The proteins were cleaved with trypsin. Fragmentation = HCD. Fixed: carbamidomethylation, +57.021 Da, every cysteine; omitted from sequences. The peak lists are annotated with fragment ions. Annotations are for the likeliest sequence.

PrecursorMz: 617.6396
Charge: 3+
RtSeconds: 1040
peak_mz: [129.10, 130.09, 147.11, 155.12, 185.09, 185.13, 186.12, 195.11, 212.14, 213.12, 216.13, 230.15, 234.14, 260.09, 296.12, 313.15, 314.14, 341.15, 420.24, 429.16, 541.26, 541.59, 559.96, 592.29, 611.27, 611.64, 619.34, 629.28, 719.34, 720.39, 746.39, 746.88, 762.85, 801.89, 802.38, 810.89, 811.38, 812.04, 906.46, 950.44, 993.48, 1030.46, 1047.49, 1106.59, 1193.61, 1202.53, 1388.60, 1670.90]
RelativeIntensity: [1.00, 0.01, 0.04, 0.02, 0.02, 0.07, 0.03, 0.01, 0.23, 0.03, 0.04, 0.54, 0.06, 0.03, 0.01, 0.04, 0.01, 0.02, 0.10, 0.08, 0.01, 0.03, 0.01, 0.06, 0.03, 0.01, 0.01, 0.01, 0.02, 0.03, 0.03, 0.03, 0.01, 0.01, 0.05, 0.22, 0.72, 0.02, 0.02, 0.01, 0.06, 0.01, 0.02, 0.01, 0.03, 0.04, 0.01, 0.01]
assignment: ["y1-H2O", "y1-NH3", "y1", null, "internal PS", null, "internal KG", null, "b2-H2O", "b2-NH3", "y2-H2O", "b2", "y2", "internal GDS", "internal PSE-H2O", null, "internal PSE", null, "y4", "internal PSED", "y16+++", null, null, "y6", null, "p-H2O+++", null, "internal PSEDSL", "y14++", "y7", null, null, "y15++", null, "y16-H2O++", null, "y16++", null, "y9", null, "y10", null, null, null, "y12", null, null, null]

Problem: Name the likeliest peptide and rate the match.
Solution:
* TKPSEDSLSGQ[Deamidated]KGDSVSK 0.99